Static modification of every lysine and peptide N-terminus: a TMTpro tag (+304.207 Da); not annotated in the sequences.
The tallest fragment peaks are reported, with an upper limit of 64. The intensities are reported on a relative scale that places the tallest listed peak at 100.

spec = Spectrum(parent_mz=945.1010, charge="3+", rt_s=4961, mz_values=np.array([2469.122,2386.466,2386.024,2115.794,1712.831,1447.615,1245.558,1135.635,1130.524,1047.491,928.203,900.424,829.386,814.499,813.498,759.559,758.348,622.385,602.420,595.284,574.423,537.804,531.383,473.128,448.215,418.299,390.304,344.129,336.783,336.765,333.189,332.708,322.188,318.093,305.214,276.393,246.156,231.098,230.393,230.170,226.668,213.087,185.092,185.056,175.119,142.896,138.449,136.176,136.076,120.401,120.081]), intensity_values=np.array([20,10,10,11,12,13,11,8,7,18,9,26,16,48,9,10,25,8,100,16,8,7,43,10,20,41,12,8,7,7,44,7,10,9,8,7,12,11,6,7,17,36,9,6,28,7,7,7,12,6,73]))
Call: LLAPDM[+15.9949]FTESDDMFAAYFDSAR, 50%; else LLAPDMFTESDDM[+15.9949]FAAYFDSAR, 45%
The peaks do not settle the modification site.
Species: Homo sapiens | Measured neutral mass: 2832.281 Da
Fragment assignments (best match):
175.119 → y1
246.156 → y2
333.189 → y3
448.215 → y4
595.284 → y5
758.348 → y6
829.386 → y7
900.424 → y8
1047.491 → y9
418.299 → b1
531.383 → b2
602.420 → b3
814.499 → b5
390.304 → a1
574.423 → a3
185.092 → PD-CO internal
213.087 → PD internal
231.098 → TE internal
318.093 → SDD internal
120.081 → imm(F)
136.076 → imm(Y)
305.214 → whole tag

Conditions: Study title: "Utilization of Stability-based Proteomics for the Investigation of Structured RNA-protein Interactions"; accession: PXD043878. This one is from Homo sapiens. Conditions of this sample: strain: LNCaP; material: nuclear lysate. Cleavage enzyme: trypsin. For these measurements the instrument was Orbitrap Exploris 480 and fragmentation was done by HCD.